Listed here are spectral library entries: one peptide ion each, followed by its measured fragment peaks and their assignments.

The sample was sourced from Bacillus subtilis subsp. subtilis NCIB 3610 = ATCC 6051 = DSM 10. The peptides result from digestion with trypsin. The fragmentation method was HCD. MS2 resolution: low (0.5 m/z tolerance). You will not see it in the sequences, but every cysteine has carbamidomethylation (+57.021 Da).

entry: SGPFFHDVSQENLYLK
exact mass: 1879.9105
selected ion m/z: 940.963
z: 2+
215.1=15%
217.2=14%
228.1=11%
242.1=20% b3
243.2=39%
246.1=11%
247.2=12%
249.1=16%
260.2=31% y2
261.1=13%
268.3=11%
277.1=61%
301.3=28%
310.2=39%
329.1=16%
344.3=14%
356.2=12%
361.3=18%
372.1=44%
389.1=15% b4
390.2=82%
402.3=13%
406.2=11% y3-NH3
414.2=62%
423.2=74% y3
475.0=14%
485.2=12%
491.4=28%
501.1=44%
503.2=14%
519.2=100%
524.9=27%
536.1=13% b5 or y4
541.3=18%
542.2=11%
552.3=41%
587.2=11%
602.5=11%
604.3=34%
614.1=14%
632.2=57% y5-H2O
636.1=16%
637.1=21%
650.1=15%
654.2=13%
655.2=11%
673.8=29%
682.2=11%
699.2=29%
730.3=22%
741.3=17%
742.9=11%
767.2=21%
786.2=12%
789.3=15%
795.3=19%
812.3=13%
869.3=12% b8-H2O or y14^2
888.1=12%
897.7=21% y15^2
923.4=83%
924.6=18%
935.9=18%
1015.7=13%
Certainty: high, 99%

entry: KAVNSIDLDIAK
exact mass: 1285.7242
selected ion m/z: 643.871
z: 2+
200.3=16%
201.1=23% y2-NH3
214.1=12%
215.1=12%
218.2=91% y2
227.2=27%
228.1=10%
229.1=19%
235.1=13%
243.2=14%
264.1=10%
270.2=10%
281.2=22% b3-H2O
296.2=17%
297.1=16%
299.2=37% b3
301.1=10%
316.2=16%
331.2=52% y3
344.1=21%
351.0=12%
354.2=10%
356.0=12%
368.1=16%
396.2=24% b4-NH3
413.1=15% b4
430.1=14%
446.1=22% y4
457.2=18%
483.1=15%
526.3=16%
528.2=14%
529.5=12%
543.2=11%
544.3=13% y10^2
559.3=36% y5
613.4=18% b6
626.1=18%
627.2=13%
635.1=28% parent-H2O^2
658.2=17%
674.2=32% y6
728.3=31% b7
729.4=14% b7 M+1
787.3=17% y7
833.4=14%
858.5=11%
861.3=10%
874.5=30% y8
932.5=15%
939.5=13% b9-NH3
956.5=100% b9
957.5=27% b9 M+1
971.5=16% y9-NH3
974.4=16%
988.5=43% y9
989.6=14% y9 M+1
1061.5=24%
1069.5=15% b10
1070.4=11% b10 M+1
1087.6=48% y10
1088.7=20% y10 M+1
1158.6=47% y11
1159.7=20% y11 M+1
Certainty: high, 99%